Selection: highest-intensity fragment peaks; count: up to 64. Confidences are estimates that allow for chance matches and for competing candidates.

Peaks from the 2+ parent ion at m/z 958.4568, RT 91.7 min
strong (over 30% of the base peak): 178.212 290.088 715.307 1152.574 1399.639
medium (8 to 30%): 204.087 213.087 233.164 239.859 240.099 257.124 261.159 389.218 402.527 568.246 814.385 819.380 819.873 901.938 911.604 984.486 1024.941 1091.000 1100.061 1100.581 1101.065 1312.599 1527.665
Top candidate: LFQQSC[Carbamidomethyl]PAGLVFSSSC[Carbamidomethyl]K, near certain
Mods: carbamidomethylation on C6 and carbamidomethylation on C16; Calculated mass: 1914.8968 Da; Mass error: +1.2 ppm; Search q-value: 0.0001; Order not fixed by the main ion series: L1-F2, P7-A8, G9-L10, S13-K17
Identified fragments: 233.16 -> a2 | 257.12 -> internal QQ | 261.16 -> b2 | 389.22 -> b3 | 568.25 -> y5 | 715.31 -> y6 | 814.39 -> y7 | 819.38 -> y15-H2O++ | 819.87 -> y15-NH3++ | 984.49 -> y9 | 1152.57 -> y11 | 1312.60 -> y12 | 1399.64 -> y13

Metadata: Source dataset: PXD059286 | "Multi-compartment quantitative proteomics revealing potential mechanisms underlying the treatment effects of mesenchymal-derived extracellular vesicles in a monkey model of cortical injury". The sample originates from Macaca mulatta. Recorded for this sample: material: depleted plasma; health: cortical injury of primary motor cortex; time: 14 days after injury (before second infusion). The proteins underwent trypsin digestion. These are HCD spectra acquired on Orbitrap Fusion Lumos.